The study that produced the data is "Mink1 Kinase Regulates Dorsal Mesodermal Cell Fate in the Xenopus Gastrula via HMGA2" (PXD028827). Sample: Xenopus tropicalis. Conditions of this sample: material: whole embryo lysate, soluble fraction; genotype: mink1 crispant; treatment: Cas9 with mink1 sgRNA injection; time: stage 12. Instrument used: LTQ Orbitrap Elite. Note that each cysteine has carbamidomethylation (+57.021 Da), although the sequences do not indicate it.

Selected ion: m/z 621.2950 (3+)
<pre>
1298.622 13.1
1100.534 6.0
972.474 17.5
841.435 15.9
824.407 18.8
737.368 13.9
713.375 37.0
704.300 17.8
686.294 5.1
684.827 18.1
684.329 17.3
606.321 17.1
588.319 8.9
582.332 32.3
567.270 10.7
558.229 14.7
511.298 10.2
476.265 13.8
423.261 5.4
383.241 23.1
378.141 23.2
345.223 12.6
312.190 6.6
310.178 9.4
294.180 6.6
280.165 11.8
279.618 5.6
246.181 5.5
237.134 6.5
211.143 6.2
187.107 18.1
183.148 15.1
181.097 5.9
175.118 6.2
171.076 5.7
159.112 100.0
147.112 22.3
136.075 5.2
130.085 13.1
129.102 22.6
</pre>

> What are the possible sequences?
SVPLS(+79.97)PTQMQMAQHVK
P(correct): 0.98

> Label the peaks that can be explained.
129.102 y_1-H2O, 130.085 y_1-NH3, 147.112 y_1, 159.112 a_2, 183.148 int PL-CO, 187.107 b_2, 211.143 int PL, 237.134 int HV, 246.181 y_2, 378.141 int PLS(+79.97), 383.241 y_3, 511.298 y_4, 582.332 y_5, 684.329 y_12-H3PO4(2+), 684.827 y_12-H3PO4(2+) 13C, 704.300 int PLS(+79.97)PTQ, 713.375 y_6, 824.407 y_7-NH3, 841.435 y_7, 972.474 y_8, 1100.534 y_9, 1298.622 y_11

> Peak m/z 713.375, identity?
The ion observed at m/z 713.375 is y_6. It represents the last 6 residues (MAQHVK), charge 1+.

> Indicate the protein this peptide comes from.
Lipid droplet-regulating VLDL assembly factor AUP1 (aup1, A9ULG4), residues 280 to 295.